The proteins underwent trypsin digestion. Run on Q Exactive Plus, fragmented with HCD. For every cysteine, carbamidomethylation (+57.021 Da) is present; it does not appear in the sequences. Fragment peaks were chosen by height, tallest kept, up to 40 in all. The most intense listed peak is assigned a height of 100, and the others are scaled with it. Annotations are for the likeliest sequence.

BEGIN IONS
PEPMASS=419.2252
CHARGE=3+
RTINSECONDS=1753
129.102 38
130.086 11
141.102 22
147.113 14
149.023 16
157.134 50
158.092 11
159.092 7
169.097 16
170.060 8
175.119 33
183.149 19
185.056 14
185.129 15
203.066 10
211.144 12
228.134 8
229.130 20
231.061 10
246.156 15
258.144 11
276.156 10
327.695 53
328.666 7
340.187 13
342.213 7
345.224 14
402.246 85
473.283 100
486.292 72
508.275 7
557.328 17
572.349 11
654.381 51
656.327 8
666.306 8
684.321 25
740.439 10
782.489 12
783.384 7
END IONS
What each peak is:
* 175.119 = y1
* 246.156 = y2
* 345.224 = y3
* 402.246 = y4
* 473.283 = y5
* 572.349 = y6
* 782.489 = y8
* 231.061 = b2
* 684.321 = b6
* 783.384 = b7
* 158.092 = y1-NH3
* 229.130 = y2-NH3
* 666.306 = b6-H2O
* 203.066 = a2
* 656.327 = a6
* 183.149 = internal PL-CO
* 211.144 = internal PL
* 228.134 = internal VAG
Top hit: DDDKPLVAGVAR
Match confidence: 0.99
Chemical formula: C53H90N16O19 | Calculated mass: 1254.6568 Da | Intensity explained: 47% | Measured neutral mass: 1254.654 Da | Residues the ladder does not order: D3-K4, P5-L6